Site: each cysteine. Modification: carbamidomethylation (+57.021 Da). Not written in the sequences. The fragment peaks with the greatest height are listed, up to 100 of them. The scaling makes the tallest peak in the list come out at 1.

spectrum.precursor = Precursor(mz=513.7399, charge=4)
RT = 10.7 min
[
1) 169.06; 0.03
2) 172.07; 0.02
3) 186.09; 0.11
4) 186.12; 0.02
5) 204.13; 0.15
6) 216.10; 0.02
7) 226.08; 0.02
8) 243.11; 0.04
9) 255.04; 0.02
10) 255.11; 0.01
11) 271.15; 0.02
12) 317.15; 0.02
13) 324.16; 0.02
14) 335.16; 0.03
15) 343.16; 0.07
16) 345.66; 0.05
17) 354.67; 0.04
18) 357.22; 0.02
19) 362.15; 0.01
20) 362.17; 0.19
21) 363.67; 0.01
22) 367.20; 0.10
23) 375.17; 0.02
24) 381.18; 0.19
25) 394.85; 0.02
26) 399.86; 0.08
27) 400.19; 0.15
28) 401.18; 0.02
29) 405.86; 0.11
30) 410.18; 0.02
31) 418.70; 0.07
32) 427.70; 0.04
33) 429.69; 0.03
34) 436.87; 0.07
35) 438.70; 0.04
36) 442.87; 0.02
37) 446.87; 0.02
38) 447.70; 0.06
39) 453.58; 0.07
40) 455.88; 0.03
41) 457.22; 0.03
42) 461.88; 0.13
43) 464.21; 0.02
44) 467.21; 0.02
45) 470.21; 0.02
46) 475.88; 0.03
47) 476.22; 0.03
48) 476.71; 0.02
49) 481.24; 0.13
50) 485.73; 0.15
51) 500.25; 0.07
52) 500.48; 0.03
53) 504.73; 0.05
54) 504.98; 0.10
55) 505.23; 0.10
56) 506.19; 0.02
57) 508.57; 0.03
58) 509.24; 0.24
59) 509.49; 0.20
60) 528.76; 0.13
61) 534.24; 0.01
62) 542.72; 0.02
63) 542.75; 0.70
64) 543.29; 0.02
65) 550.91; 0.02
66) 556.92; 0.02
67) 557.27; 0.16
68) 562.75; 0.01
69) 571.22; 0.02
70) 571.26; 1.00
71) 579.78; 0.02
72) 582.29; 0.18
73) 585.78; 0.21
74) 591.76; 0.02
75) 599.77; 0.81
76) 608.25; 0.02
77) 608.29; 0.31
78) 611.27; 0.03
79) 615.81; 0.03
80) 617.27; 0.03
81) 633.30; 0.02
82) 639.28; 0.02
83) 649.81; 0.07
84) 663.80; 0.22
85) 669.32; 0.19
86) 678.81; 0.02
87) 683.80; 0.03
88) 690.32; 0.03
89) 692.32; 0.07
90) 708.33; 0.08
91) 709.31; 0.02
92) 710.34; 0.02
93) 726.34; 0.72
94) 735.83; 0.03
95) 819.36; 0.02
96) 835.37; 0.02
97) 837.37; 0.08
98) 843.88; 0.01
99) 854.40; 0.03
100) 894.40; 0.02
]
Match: NRGNRGSGGGGGGGGQGSTNYGK (confident)
Modified residues: none | Calculated mass: 2050.9277 Da | Mass error: +1.3 ppm | Precursor neutral mass: 2050.930 Da | Residues the ladder does not order: N1-R2, G3-G10, G22-K23
Explained peaks: internal GN 172.07 | internal GQ 186.09 | y2-H2O 186.12 | y2 204.13 | internal TN 216.10 | internal GGQ 243.11 | b2 271.15 | b11+++ 324.16 | y6++ 335.16 | b12+++ 343.16 | y7-H2O++ 354.67 | b13+++ 362.17 | y7++ 363.67 | y3 367.20 | b14+++ 381.18 | b15+++ 400.19 | y8-H2O++ 418.70 | y8++ 427.70 | b16+++ 442.87 | y9-NH3++ 447.70 | b10++ 457.22 | b17+++ 461.88 | y4-NH3 464.21 | y10-NH3++ 476.22 | y4 481.24 | b11++ 485.73 | b12-H2O++ 505.23 | precursor-H2O++++ 509.24 | precursor-NH3++++ 509.49 | b13-NH3++ 534.24 | b13++ 542.75 | b14-NH3++ 562.75 | b14++ 571.26 | y5 582.29 | b15++ 599.77 | b16++ 663.80 | y6 669.32 | b17-NH3++ 683.80 | b17++ 692.32 | y7-H2O 708.33 | y7-NH3 709.31 | y7 726.34 | b18++ 735.83 | y8-NH3 837.37 | y8 854.40 | y9-NH3 894.40

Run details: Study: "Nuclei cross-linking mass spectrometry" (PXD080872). Derived from Homo sapiens. The sample: run type: fraction series; strain: HEK293; material: isolated nuclei; treatment: cross-linked with Azide-A-DSBSO; dose: 4 mM; extract: DBCO-enriched cross-linked peptides. Peptides were generated by digestion with trypsin. Spectra from Orbitrap Exploris 480, fragmentation method HCD.